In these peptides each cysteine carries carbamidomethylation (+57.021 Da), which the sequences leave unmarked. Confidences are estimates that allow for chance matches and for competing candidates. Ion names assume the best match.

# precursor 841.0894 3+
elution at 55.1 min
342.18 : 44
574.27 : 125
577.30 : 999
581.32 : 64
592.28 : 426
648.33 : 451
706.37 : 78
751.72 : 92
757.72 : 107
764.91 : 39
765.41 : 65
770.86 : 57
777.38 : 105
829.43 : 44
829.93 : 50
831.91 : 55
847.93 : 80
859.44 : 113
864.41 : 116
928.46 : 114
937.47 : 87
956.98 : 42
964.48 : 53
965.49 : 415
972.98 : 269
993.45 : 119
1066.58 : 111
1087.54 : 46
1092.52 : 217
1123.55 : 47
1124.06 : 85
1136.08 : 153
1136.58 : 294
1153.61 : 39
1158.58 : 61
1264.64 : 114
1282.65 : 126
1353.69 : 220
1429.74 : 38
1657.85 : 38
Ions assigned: 342.18 = internal PMI, 574.27 = b(5)-H2O, 577.30 = y(5), 592.28 = b(5), 648.33 = y(6), 757.72 = y(22)^3, 777.38 = y(7), 831.91 = y(16)^2, 859.44 = b(8), 864.41 = y(8), 956.98 = y(19)-NH3^2, 965.49 = y(19)^2, 993.45 = y(9), 1087.54 = b(10), 1092.52 = y(10), 1136.08 = y(22)^2, 1136.58 = y(22)^2+i, 1158.58 = b(11), 1429.74 = b(14), 1657.85 = b(16)
Suggested sequence: SYPMIPGIDLAGTIVESEAPGFEK [strong] / SFPM[Oxidation]IPGIDLAGTIVESEAPGFEK [very weak]
Formula: C114H177N25O37S
Calculated monoisotopic mass: 2520.2458 Da
Intensity explained: 68%
Backbone bonds with an ion: 11 of 23
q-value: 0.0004
Observed mass: 2520.246 Da

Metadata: Sample organism: Staphylococcus aureus. The sample: strain: USA300 JE2; material: cells; medium: tryptic soy agar with 100 mM MgCl2; time: 24 h growth; extract: streptavidin enrichment of probe-labelled proteins. Cleavage enzyme: trypsin. Instrument = LTQ Orbitrap; fragmentation = CID.